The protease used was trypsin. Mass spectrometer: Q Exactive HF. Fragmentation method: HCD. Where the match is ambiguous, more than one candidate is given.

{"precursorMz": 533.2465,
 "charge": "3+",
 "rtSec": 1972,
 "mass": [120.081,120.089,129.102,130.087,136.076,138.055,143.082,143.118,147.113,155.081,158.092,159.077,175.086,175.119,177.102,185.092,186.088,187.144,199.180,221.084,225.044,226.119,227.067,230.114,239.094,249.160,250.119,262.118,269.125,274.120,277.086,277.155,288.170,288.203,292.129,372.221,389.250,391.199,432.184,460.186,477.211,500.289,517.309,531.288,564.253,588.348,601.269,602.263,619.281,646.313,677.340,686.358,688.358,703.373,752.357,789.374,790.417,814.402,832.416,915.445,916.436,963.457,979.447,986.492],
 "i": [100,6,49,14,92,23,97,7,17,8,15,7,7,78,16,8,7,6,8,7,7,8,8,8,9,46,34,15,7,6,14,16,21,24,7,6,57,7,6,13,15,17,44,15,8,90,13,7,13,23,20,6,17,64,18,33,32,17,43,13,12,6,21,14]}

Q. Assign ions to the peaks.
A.
- 120.081: imm F
- 143.082: b2
- 158.092: y1-NH3
- 159.077: int. AS
- 175.119: y1
- 186.088: int. NA
- 230.114: b3
- 262.118: int. FN
- 269.125: b4-H2O
- 274.120: int. SGF-H2O
- 277.086: int. M(+15.99)E
- 288.203: y2
- 292.129: int. SGF
- 372.221: y3-NH3
- 389.250: y3
- 500.289: y4-NH3
- 517.309: y4
- 588.348: y5
- 601.269: b7-H2O
- 602.263: b7-NH3
- 619.281: b7
- 703.373: y6
- 814.402: y7-H2O
- 832.416: y7
- 979.447: y8
- 986.492: y9-CH4SO

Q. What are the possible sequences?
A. AASGFNAM(+15.99)EDAQTLR - confident, 99%

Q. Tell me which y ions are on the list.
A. y1, y2, y3, y4, y5, y6, y7 and y8.

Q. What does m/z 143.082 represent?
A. The peak at m/z 143.082 is the ion b2, which here means the first 2 residues (AA), charge 1+.

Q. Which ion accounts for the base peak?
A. The ion observed at m/z 120.081 is imm F. It represents the immonium ion of phenylalanine.